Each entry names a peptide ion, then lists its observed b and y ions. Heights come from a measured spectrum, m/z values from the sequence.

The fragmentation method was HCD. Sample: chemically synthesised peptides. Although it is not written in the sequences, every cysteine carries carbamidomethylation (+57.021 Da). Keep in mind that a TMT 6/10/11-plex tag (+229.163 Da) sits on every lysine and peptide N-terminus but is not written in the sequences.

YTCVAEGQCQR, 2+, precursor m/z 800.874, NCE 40
175.119,740 "y1"|303.178,230 "y2"|393.234,920 "b1"|463.208,150 "y3"|494.281,400 "b2"|591.267,80 "y4"|
648.288,1000 "y5"|654.312,830 "b3"|753.380,630 "b4"|777.331,170 "y6"|824.417,480 "b5"|848.368,320 "y7"|
947.436,180 "y8"|953.460,290 "b6"|1010.481,170 "b7"|1107.467,200 "y9"|1138.540,90 "b8"|1208.515,320 "y10"

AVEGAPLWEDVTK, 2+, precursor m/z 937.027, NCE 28
301.207,200 "b1"|376.276,200 "y1"|400.276,400 "b2"|477.323,200 "y2"|529.318,400 "b3"|576.392,600 "y3"|
586.340,200 "b4"|657.377,1000 "b5"|1216.677,600 "y8"|1297.663,200 "b10"|1344.736,200 "y10"

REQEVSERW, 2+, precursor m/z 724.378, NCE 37
205.097,131 "y1"|361.198,424 "y2"|386.271,273 "b1"|386.711,212 "b4^2"|479.761,172 "b6^2"|515.314,151 "b2"|
544.283,313 "b7^2"|622.333,1000 "b8^2"|643.372,121 "b3"|676.341,364 "y5"|772.415,465 "b4"|805.384,91 "y6"|
871.484,101 "b5"|933.442,283 "y7"|958.516,141 "b6"|1062.485,434 "y8"|1087.558,818 "b7"

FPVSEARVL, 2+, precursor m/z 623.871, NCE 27
132.102,10 "y1"|231.170,60 "y2"|377.239,1000 "b1"|458.309,710 "y4"|474.291,20 "b2"|508.790,430 "b7^2"|
558.324,320 "b8^2"|573.360,70 "b3"|587.351,20 "y5"|660.392,40 "b4"|674.383,40 "y6"|789.434,480 "b5"|
860.472,30 "b6"|870.504,640 "y8"

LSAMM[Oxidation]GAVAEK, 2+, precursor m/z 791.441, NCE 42
343.254,900 "b1"|376.276,700 "y1"|430.286,1000 "b2"|501.323,620 "b3"|505.318,270 "y2"|576.355,420 "y3"|
632.364,330 "b4"|675.424,150 "y4"|746.461,70 "y5"|779.399,20 "b5"|803.482,140 "y6"|836.421,30 "b6"|
907.458,20 "b7"